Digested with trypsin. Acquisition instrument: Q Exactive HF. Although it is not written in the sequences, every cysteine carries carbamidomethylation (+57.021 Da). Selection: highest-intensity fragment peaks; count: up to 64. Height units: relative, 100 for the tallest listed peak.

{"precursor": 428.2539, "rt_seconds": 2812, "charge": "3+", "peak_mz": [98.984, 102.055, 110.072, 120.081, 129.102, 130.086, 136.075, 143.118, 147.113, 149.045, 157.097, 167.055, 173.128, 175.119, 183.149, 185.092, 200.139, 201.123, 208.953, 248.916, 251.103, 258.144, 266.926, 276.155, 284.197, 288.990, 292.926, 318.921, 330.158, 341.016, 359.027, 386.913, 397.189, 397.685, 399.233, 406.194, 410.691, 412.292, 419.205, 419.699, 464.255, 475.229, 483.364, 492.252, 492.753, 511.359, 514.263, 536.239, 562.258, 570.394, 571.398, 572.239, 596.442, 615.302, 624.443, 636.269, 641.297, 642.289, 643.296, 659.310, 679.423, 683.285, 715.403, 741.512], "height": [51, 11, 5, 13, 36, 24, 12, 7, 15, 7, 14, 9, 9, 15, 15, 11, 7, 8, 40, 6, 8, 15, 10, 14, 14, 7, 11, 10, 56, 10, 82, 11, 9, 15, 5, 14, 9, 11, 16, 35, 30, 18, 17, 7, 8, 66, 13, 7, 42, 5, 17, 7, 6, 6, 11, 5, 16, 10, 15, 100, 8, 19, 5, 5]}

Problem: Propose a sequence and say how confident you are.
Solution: KVLAVIPSNGER, 99%

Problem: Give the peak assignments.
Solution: 102.055 (immonium E); 175.119 (y(1)); 284.197 (internal VLA); 330.158 (y(6)^2); 412.292 (b(4)); 475.229 (y(4)); 483.364 (a(5)); 511.359 (b(5)); 562.258 (y(5)); 624.443 (b(6)); 641.297 (y(6)-H2O); 642.289 (y(6)-NH3); 659.310 (y(6))

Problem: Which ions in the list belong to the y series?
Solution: y1, y4, y5 and y6.